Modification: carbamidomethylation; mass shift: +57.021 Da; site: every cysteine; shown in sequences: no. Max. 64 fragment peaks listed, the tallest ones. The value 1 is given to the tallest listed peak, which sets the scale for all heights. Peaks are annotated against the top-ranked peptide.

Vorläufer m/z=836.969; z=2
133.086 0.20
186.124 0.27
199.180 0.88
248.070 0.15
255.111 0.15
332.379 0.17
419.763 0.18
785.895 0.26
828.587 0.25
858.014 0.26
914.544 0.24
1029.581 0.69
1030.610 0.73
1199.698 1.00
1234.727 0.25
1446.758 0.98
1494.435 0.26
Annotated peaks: y11 (1199.70), y13 (1446.76), a2 (199.18), y9 (1029.58), internal SC (248.07)
Peptide: LISCGIDELLALISR
Confidence: 60%

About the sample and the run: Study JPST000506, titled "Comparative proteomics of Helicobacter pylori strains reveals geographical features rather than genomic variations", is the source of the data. The sample: organism: Helicobacter pylori. Proteolysis: trypsin.